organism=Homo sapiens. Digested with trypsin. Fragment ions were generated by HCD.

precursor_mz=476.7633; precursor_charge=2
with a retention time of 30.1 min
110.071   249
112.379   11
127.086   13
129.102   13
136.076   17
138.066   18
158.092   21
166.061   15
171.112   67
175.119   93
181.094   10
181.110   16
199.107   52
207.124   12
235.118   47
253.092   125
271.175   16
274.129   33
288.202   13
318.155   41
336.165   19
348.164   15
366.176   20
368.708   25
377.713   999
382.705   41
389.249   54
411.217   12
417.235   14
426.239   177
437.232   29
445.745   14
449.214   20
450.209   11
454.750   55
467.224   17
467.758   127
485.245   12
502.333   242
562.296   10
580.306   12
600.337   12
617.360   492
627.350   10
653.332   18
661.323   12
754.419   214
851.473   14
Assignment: TPHDITIR (high)
Theoretical neutral mass: 951.5138 Da
From protein: Leucine-rich repeats and immunoglobulin-like domains protein 1 (LRIG1, Q96JA1)
Protein positions: 604-611
Species: Homo sapiens
Order taken from the database: none
Assignments: 377.713 (y6^2), 617.360 (y5), 110.071 (immonium H), 502.333 (y4), 754.419 (y6), 426.239 (y7^2), 467.758 (precursor-H2O^2), 253.092 (internal-HD), 175.119 (y1), 171.112 (a2), 389.249 (y3), 199.107 (b2), 235.118 (internal-PH), 318.155 (b3-H2O), 368.708 (y6-H2O^2), 158.092 (y1-NH3), 366.176 (internal-HDI), 336.165 (b3), 467.224 (internal-HDIT), 271.175 (y2-NH3), 417.235 (y7-H2O^2), 851.473 (y7), 288.202 (y2), 207.124 (internal-PH-CO), 600.337 (y5-NH3)